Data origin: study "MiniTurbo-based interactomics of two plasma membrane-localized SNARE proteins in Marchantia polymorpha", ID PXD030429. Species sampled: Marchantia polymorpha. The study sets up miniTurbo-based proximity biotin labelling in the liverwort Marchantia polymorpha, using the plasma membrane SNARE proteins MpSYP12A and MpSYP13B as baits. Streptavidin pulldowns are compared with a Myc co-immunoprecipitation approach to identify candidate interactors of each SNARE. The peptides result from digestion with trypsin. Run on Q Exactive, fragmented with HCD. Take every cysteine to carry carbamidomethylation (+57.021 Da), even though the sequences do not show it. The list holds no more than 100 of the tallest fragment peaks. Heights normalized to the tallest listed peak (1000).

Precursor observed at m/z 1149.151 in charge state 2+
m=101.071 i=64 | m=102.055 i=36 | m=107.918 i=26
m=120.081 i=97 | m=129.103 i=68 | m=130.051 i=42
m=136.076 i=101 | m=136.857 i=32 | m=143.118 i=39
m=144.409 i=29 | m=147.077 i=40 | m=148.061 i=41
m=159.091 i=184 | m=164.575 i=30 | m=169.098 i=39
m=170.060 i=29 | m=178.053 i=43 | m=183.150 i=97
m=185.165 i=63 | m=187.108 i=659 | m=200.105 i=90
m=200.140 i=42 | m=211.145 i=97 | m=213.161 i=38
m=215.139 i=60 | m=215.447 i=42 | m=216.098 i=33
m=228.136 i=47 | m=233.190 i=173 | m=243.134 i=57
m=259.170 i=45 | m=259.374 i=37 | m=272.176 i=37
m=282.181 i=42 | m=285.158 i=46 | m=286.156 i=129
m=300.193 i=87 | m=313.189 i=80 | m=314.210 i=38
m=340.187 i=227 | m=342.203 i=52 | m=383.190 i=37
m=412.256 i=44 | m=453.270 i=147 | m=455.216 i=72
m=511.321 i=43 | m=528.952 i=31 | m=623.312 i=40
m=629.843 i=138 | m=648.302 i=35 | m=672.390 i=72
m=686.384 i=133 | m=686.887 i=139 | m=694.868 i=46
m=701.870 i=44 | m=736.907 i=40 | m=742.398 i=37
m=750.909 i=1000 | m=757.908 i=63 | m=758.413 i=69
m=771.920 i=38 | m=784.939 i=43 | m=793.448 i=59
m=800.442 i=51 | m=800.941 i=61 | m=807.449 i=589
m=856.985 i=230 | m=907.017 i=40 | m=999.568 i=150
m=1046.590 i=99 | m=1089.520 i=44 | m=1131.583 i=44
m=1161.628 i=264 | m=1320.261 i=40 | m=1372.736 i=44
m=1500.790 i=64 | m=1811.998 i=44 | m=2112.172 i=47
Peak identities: 750.909 (b14^2+) | 187.108 (y2) | 807.449 (b15^2+) | 1161.628 (b11) | 856.985 (b16^2+) | 340.187 (int(PIE)) | 159.091 (W immonium) | 999.568 (b18^2+) | 453.270 (int(PIEL)) | 686.887 (b13^2+ isotope) | 629.843 (b12^2+) | 686.384 (b13^2+) | 286.156 (int(VW)) | 1046.590 (b10) | 183.150 (int(PI-CO)) | 211.145 (int(PI)) | 200.105 (b2) | 300.193 (y3) | 313.189 (b3) | 455.216 (int(DPIE)) | 1500.790 (b14) | 101.071 (Q immonium) | 185.165 (int(LV-CO)) | 215.139 (int(IE-CO)) | 243.134 (int(IE)) | 342.203 (int(ELV)) | 412.256 (b4) | 1811.998 (b17) | 511.321 (b5) | 282.181 (y3-H2O) | 169.098 (y2-H2O) | 213.161 (int(LV)) | 742.398 (b14-NH3^2+) | 102.055 (E immonium)
Putative peptide: AQLVVIAHDVDPIELVVWLPA (almost certain)
Mods: none | Calculated monoisotopic mass: 2296.2831 Da | Cleavages seen: 14 of 20 | Observed mass: 2296.287 Da | Termini: one end was not made by the enzyme